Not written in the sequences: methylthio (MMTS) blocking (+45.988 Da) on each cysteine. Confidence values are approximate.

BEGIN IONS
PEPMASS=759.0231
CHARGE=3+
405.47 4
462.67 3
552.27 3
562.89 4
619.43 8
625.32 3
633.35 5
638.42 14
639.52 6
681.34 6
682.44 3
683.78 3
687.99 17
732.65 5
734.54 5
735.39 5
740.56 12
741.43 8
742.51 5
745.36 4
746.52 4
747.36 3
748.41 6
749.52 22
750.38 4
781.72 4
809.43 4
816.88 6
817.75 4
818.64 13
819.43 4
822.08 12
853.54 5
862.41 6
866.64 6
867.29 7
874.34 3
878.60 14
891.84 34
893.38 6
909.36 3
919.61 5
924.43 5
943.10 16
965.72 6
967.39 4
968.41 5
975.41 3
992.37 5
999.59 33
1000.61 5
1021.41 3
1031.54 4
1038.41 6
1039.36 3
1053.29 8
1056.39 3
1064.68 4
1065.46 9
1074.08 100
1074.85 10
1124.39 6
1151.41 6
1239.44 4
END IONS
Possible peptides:
1. KCLELFEELAEDKENYQK 0.99
Modifications: only the fixed ones
Calculated monoisotopic mass: 2274.0548 Da
Precursor error: -3.2 ppm
Matched intensity: 47%
Cleavages seen: 14 of 17
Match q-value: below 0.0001
From protein: Heat shock protein 83 (BEMITA_LOCUS5764, A0A7S5HGN0)
Position in protein: 403-420
Organism: Bemisia tabaci
Stretches of unproven order: N15-K18
Annotation: y4 552.27, y9++ 562.89, y10++ 619.43, b5 633.35, y5 681.34, y11++ 683.78, y12++ 748.41, y6 809.43, y13++ 822.08, b14++ 862.41, y14++ 878.60, b7 909.36, y7 924.43, y15++ 943.10, y16++ 999.59, b8 1038.41, b8 M+1 1039.36, y8 1053.29, y17++ 1074.08, y9 1124.39, b9 1151.41

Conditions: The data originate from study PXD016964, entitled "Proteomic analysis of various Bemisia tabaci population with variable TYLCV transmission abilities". Sample: Bemisia tabaci. Experimental condition: material: whole adult insects; medium: cotton seedlings. Digestion protease: trypsin. Analysis was carried out on LTQ Orbitrap Velos. The fragment scans are low resolution (about ±0.5 m/z).